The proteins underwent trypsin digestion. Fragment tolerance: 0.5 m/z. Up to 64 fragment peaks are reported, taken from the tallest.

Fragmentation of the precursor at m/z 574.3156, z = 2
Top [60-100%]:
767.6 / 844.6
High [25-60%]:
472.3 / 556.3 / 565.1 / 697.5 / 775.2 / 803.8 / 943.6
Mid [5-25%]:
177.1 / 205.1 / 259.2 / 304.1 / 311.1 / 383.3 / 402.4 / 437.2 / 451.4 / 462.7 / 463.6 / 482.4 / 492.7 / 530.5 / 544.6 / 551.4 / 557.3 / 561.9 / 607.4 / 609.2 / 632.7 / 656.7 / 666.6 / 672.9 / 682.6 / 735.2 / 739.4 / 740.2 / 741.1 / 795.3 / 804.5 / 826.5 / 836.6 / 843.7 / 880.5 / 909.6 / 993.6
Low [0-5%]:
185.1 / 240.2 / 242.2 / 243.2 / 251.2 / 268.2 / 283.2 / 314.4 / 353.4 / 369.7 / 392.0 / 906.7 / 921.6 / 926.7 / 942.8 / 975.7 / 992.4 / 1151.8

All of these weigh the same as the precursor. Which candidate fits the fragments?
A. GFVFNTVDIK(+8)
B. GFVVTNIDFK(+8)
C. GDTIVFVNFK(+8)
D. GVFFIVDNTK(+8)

Candidate A. In terms of matched b and y ions, the counts are 14 for A, 7 for B, 2 for C and 5 for D.

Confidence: 0.99
Peak labels: 268.2: y2 +IK(+8), 383.3: y3 +D, 482.4: y4 +V, 697.5: y6 +NT, 844.6: y7 +F, 943.6: y8 +V, 472.3: y8++, 205.1: b2 +GF, 451.4: b4 +VF, 666.6: b6 +NT, 880.5: b8 +VD, 993.6: b9 +I, 251.2: y2-NH3, 826.5: y7-H2O, 926.7: y8-NH3, 975.7: b9-H2O, 177.1: a2, 565.1: p-H2O++